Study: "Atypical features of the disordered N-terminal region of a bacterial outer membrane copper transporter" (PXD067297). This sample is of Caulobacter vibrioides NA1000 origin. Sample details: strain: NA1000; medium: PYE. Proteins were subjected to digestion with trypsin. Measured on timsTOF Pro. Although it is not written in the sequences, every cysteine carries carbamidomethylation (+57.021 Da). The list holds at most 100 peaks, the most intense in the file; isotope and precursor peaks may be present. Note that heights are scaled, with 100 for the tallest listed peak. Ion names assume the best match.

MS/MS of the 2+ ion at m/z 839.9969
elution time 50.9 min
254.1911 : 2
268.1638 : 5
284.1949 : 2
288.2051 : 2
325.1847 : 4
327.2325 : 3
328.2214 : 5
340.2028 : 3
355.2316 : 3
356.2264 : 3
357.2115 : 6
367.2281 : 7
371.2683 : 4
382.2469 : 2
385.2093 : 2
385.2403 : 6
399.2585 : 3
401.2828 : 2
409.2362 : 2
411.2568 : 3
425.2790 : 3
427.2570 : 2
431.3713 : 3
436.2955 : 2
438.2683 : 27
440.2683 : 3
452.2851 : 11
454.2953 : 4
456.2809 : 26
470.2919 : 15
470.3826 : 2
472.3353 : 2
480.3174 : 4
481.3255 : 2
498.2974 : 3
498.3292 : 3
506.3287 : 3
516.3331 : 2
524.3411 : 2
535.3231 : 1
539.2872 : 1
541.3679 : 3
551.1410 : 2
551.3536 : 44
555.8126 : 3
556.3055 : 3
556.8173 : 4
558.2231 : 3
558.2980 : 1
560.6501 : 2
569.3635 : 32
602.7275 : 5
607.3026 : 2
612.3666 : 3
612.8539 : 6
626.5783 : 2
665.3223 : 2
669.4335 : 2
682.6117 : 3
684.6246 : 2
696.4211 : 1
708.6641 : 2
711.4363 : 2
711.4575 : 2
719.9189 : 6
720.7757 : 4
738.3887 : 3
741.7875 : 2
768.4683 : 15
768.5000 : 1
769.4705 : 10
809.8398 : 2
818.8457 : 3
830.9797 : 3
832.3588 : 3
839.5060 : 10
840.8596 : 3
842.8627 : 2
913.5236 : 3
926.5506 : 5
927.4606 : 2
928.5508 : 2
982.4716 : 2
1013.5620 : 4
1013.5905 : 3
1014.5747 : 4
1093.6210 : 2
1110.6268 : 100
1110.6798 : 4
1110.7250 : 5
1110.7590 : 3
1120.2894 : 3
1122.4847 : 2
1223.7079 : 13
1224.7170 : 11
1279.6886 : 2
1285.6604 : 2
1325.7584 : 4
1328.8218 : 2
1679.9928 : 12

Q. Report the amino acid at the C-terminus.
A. Arginine, written R.

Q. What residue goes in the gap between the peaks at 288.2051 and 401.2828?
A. Observed 113.0777, residue mass 113.0841, matched to leucine or isoleucine (L/I).

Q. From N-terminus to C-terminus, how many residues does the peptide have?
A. 17 residues in total.

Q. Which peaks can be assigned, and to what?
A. 288.2051 y2+ +LR, 401.2828 y3+ +I, 711.4575 y6+ +PVN, 768.4683 y7+ +G, 926.5506 y9+ +SA, 1013.5620 y10+ +S, 1110.6268 y11+ +P, 555.8126 y11++, 1223.7079 y12+ +L, 612.3666 y12++, 355.2316 b4+, 456.2809 b5+ +T, 569.3635 b6+ +L, 498.2974 y4-NH3+, 1093.6210 y11-NH3+, 438.2683 b5-H2O+, 551.3536 b6-H2O+, 541.3679 a6+, 830.9797 parent-H2O++, 284.1949 internal VAL, 325.1847 internal AGPV, 328.2214 internal LTL, 385.2093 internal LPSS, 399.2585 internal ALTL, 769.4705 y7+ iso1, 1224.7170 y12+ iso1

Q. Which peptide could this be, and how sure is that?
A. AVALTLPSSAGPVNILR
Estimated confidence: 0.99

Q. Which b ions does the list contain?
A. b4, b5 and b6.

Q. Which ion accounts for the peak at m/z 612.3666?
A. m/z 612.3666 is labelled y12++, which refers to the last 12 residues (LPSSAGPVNILR), charge 2+.

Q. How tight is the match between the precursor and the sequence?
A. m/z (calc) = 839.9962; error = +0.9 ppm.